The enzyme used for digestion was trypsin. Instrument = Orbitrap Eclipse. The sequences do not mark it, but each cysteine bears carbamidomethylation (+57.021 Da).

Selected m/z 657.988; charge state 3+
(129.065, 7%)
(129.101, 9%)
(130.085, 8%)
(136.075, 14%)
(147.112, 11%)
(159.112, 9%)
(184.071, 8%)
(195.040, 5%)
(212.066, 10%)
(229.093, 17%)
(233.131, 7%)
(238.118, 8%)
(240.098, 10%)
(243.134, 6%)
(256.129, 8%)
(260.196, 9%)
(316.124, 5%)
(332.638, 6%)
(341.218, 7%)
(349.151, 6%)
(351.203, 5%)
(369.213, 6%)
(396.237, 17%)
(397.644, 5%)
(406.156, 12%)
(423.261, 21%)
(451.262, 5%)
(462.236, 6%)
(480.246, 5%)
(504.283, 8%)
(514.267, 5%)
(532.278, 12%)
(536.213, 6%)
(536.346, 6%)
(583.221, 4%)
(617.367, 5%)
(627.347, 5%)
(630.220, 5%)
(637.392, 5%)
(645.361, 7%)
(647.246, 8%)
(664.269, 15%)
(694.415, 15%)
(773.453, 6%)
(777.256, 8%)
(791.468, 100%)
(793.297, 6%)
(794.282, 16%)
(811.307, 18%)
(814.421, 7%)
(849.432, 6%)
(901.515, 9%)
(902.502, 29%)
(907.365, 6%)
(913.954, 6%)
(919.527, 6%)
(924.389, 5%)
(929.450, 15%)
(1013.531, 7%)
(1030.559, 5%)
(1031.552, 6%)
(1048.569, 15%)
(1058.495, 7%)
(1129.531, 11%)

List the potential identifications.
1) NNSGYQM[Oxidation]IEQPGTIYLK	high, 99%

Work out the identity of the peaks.
147.112 -> y1; 260.196 -> y2; 423.261 -> y3; 536.346 -> y4; 637.392 -> y5; 694.415 -> y6; 791.468 -> y7; 396.237 -> y7(2+); 919.527 -> y8; 1048.569 -> y9; 929.450 -> y16(2+); 229.093 -> b2; 316.124 -> b3; 536.213 -> b5; 664.269 -> b6; 811.307 -> b7; 924.389 -> b8; 129.101 -> y1-18; 130.085 -> y1-17; 773.453 -> y7-18; 901.515 -> y8-18; 902.502 -> y8-17; 451.262 -> y8-18(2+); 1030.559 -> y9-18; 1031.552 -> y9-17; 212.066 -> b2-17; 647.246 -> b6-17; 793.297 -> b7-18; 794.282 -> b7-17; 907.365 -> b8-17; 238.118 -> PGT-18 internal; 243.134 -> IE internal; 256.129 -> PGT internal; 349.151 -> GYQ internal; 369.213 -> PGTI internal; 532.278 -> PGTIY internal; 645.361 -> PGTIYL internal; 136.075 -> Imm-Y